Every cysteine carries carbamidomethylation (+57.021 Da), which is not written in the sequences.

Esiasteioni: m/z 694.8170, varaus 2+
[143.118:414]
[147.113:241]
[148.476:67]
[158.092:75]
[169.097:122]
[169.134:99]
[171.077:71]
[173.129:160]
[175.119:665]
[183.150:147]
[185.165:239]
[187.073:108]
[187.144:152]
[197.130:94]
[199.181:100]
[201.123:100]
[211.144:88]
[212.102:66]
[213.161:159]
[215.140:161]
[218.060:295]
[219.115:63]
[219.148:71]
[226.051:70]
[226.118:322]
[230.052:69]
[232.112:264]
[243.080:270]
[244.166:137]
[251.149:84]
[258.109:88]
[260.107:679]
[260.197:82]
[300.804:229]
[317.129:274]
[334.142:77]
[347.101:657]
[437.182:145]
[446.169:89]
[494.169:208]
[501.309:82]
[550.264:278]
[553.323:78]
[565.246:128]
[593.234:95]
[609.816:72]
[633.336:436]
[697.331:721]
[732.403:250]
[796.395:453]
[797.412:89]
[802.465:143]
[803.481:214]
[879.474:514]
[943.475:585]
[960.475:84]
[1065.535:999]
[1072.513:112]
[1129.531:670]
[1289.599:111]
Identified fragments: y1-NH3 at 158.092, y1 at 175.119, a2 at 232.112, b2 at 260.107, b3 at 317.129, int(GEF) at 334.142, int(CGE) at 347.101, y3 at 437.182, b4 at 446.169, int(CGEF) at 494.169, y4 at 550.264, a5 at 565.246, b5 at 593.234, y5-CH4SO at 633.336, y5 at 697.331, y6-CH4SO at 732.403, y6 at 796.395, y7-CH4SO at 879.474, y7 at 943.475, y9-CH4SO at 1065.535, y8 at 1072.513, y9 at 1129.531
Sequences that fit:
1. VCGEFVFLM(ox)DR: 0.90
Mods: oxidation on M9
Elemental formula: C61H93N15O18S2
Calculated mass: 1387.6264 Da
Precursor mass error: -5.0 ppm
Explained intensity: 61%
Residues the ladder does not order: V1-C2, M9-D10

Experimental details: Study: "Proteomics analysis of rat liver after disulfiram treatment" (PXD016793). organism=Rattus norvegicus. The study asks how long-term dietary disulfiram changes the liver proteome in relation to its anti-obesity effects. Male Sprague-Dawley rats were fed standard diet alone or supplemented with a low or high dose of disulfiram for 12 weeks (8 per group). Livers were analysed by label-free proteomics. Experimental condition: strain: Sprague-Dawley; material: liver; treatment: none (standard diet alone); dose: 0 mg/kg body weight; medium: standard diet; time: 12 weeks. For digestion, trypsin was used. Instrument: Q Exactive, HCD.